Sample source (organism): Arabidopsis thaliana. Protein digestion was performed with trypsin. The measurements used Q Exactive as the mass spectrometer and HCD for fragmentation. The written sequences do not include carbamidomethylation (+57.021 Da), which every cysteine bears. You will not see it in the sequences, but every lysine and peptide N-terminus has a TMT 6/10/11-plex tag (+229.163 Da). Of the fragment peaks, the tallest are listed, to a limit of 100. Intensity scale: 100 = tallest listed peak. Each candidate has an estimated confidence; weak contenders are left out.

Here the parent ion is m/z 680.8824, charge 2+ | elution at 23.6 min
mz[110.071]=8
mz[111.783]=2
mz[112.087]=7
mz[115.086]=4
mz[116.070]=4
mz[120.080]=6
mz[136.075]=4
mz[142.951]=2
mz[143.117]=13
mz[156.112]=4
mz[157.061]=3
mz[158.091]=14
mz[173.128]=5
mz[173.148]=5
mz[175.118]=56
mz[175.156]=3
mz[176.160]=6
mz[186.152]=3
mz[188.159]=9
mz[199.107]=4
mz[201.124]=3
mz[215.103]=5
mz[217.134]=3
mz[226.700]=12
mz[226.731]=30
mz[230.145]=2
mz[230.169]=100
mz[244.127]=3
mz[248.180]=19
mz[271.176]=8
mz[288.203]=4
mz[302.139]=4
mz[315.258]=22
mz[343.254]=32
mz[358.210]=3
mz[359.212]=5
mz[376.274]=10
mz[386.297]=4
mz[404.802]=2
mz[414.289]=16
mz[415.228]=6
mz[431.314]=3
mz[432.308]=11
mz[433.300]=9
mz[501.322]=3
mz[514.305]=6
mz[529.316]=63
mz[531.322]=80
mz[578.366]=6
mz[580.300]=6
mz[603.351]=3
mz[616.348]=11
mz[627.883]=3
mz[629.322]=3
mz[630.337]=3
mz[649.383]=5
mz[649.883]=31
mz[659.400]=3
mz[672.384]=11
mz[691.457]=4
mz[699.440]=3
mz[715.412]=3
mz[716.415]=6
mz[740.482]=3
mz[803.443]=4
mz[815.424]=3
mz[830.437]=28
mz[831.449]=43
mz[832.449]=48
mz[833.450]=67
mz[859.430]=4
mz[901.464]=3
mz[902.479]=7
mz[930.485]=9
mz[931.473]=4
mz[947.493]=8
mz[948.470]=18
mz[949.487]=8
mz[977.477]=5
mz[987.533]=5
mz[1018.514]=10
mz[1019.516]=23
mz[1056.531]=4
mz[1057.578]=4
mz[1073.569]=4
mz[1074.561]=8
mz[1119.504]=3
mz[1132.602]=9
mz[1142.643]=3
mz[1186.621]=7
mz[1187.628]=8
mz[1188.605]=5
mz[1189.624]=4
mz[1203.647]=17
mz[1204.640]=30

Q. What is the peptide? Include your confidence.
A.
1) LAN(deam)SVDVGSLR: 99%

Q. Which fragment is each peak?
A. 230.169 tag ion, 531.322 y_5, 529.316 b_3, 175.118 y_1, 832.449 y_8, 343.254 b_1, 830.437 b_6, 315.258 a_1, 414.289 b_2, 158.091 y_1-NH3, 616.348 b_4, 1018.514 y_10, 271.176 y_2-NH3, 112.087 R-NH3 immonium, 415.228 y_4-NH3, 215.103 internal-VD, 173.128 internal-SL-CO, 1056.531 b_9-NH3, 1073.569 b_9, 386.297 a_2, 288.203 y_2, 815.424 y_8-NH3, 201.124 internal-SL, 358.210 y_3-NH3, 715.412 b_5, 244.127 internal-VGS, 629.322 y_6-NH3, 501.322 a_3

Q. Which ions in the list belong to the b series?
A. b1, b2, b3, b4, b5, b6 and b9.